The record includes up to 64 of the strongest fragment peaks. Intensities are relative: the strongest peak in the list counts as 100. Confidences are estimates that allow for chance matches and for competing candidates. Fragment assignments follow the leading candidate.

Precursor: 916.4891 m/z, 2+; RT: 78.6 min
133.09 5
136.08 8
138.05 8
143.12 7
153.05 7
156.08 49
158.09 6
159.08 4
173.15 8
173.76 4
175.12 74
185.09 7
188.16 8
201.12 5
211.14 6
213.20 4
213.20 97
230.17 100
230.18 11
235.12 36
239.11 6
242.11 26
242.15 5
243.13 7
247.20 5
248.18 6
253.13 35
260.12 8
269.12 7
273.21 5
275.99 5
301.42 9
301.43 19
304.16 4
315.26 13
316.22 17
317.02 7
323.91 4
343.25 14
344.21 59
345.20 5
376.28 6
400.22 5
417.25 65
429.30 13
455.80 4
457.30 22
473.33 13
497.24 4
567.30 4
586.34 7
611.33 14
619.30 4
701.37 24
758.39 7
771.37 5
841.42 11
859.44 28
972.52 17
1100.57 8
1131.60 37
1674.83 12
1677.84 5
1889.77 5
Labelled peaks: y1-NH3 = 158.09 | y1 = 175.12 | cleaved tag = 230.17 | y2 = 304.16 | a1 = 316.22 | b1 = 344.21 | y3-NH3 = 400.22 | y3 = 417.25 | a2 = 429.30 | b2 = 457.30 | b3 = 586.34 | y5 = 619.30 | b4 = 701.37 | b5 = 758.39 | b6-H2O = 841.42 | b6 = 859.44 | b7 = 972.52 | b8 = 1100.57 | y10 = 1131.60
Candidates, best first: {"[+229.1629]-NLEN[+0.9840]GTLQLSDLER": "99%"}
Modified residues: a TMT 6/10/11-plex tag on the N-terminus and deamidation on N4 | Elemental formula: C74[13C]4H131N20[15N]O29 | Share of listed intensity explained: 49% | Bond coverage: 12 of 13 | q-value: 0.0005 | Taxon: Mus musculus

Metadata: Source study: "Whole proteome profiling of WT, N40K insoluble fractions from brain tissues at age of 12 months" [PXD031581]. Species sampled: Mus musculus. Hippocampus extracted with RIPA; insoluble pellet in 8 M urea/2% SDS, in-gel digestion, TMT labeling, basic pH RP-HPLC into 80 fractions, 2.5 h C18 nanoLC gradient, Q Exactive HF data-dependent MS/MS. Sample details: run type: fraction series; material: hippocampus; time: 12 months of age; extract: RIPA-insoluble fraction (8 M urea, 2% SDS); tmt mix: wild type and N40K transgenic; fraction: 28. Proteolysis was carried out with trypsin. Acquired on Q Exactive HF with HCD.